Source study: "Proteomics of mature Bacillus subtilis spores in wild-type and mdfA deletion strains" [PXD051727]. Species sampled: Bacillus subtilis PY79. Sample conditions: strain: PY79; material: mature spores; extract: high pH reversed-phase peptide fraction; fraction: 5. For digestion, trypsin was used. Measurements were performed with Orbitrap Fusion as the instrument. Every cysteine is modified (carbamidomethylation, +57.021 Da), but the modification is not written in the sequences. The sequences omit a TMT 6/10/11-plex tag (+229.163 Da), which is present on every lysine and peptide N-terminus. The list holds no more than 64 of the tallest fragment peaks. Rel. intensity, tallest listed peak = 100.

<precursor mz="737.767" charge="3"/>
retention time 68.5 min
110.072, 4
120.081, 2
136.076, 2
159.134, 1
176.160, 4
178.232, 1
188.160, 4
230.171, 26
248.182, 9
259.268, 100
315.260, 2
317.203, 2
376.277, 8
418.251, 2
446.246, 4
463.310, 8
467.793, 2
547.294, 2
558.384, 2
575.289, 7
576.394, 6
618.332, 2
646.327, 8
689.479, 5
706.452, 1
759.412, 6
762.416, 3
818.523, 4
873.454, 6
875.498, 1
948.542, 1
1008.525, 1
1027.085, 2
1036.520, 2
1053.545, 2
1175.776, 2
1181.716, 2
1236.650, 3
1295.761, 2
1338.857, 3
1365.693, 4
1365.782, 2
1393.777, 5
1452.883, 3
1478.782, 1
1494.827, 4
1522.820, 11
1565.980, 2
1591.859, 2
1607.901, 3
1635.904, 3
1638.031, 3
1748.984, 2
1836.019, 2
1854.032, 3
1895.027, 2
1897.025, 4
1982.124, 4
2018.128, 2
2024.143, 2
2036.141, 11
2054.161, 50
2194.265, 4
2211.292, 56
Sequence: SEEALNYKEILSK
Conf.: 0.99
Mods: only the fixed ones | Formula: C91[13C]12H170N19[15N]3O30 | Intensity explained: 45% | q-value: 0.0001 | From protein: Pyruvate kinase (pyk, P80885) | Residues: 335-347 | Species: Bacillus subtilis | Stretches of unproven order: none
Ions assigned:
y1: 376.277
y2: 463.310
y3: 576.394
y4: 689.479
y5: 818.523
y6: 1175.776
y8: 1452.883
y9: 1565.980
b1: 317.203
b2: 446.246
b3: 575.289
b4: 646.327
b5: 759.412
b6: 873.454
b7: 1036.520
b8: 1393.777
b9: 1522.820
b10: 1635.904
b11: 1748.984
b12: 1836.019
y3-H2O: 558.384
a2: 418.251
a3: 547.294
a4: 618.332
a7: 1008.525
a8: 1365.782
a9: 1494.827
a10: 1607.901
prec: 2211.292
Y immonium: 136.076
cleaved tag: 230.171